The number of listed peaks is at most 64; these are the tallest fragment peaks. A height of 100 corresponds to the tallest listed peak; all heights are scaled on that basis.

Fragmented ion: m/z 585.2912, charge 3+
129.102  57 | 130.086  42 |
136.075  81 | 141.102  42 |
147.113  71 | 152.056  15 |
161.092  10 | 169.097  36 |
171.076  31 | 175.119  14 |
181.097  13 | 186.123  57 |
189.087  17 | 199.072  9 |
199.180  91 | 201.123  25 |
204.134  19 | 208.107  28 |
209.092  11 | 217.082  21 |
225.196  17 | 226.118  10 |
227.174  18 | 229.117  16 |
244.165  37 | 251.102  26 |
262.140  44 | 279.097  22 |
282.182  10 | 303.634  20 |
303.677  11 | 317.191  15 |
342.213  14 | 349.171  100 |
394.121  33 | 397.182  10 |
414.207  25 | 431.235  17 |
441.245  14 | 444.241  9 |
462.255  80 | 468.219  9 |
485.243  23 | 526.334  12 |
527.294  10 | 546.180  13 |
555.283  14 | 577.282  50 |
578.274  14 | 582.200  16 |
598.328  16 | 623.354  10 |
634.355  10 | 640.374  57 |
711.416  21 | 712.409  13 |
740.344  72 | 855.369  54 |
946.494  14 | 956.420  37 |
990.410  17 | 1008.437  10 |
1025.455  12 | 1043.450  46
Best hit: LIK(+57.02)NNASTDYDLSDK, probability 70%
Ions assigned:
  129.102 y1-H2O
  130.086 y1-NH3
  136.075 imm Y
  147.113 y1
  161.092 internal ST-CO
  171.076 internal ST-H2O
  189.087 internal ST
  199.072 internal TD-H2O
  199.180 a2
  201.123 internal LS
  217.082 internal TD
  227.174 b2
  229.117 internal DL
  251.102 internal DY-CO
  262.140 y2
  279.097 internal DY
  349.171 y3
  394.121 internal DYD
  414.207 internal K(+57.02)NN
  441.245 b8-H2O++
  444.241 y4-H2O
  462.255 y4
  485.243 internal K(+57.02)NNA
  526.334 b4
  527.294 internal IK(+57.02)NN
  577.282 y5
  623.354 b5-NH3
  640.374 b5
  711.416 b6
  740.344 y6
  855.369 y7
  956.420 y8
  1043.450 y9

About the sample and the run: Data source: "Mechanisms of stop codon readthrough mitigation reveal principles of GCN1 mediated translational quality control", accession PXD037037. Species listed for the study: Caenorhabditis elegans and Homo sapiens. Proteolysis was carried out with trypsin. Recorded with HCD fragmentation (instrument: Q Exactive HF).